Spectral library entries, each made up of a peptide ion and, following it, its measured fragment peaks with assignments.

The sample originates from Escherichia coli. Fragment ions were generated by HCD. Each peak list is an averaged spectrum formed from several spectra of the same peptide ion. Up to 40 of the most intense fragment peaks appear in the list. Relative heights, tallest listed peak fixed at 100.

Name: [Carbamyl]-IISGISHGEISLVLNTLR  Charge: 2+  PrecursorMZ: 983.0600
1696.947(7)
1695.904(12)
1438.798(61) = y13+
1351.770(42) = y12+
1214.712(100) = y11+
1157.684(17) = y10+
1028.656(29) = y9+
974.543(26) = precursor-NH3++
961.556(50)
952.545(5)
915.563(43) = y8+
905.018(44) = y17++
848.472(42) = y16++
828.530(12) = y7+
804.950(13) = y15++
719.908(31) = y13++
715.445(13) = y6+
702.394(8)
693.378(6)
676.389(40) = y12++
627.307(7)
616.381(20) = y5+
527.318(7) = b5+
503.296(7) = y4+
414.233(12) = b4+
396.225(51) = b4-H2O+
371.229(7) = internal ISGI
357.213(5) = b3+
345.177(6) = internal SGIS
339.201(6) = b3-H2O+
327.168(6)
270.181(38) = b2+
240.133(6)
227.176(9)
225.098(14) = internal SH
175.119(28) = y1+
157.097(25) = b1+
129.102(25) = a1+
120.081(13)
110.071(19) = imm(H)
Conf.: almost certain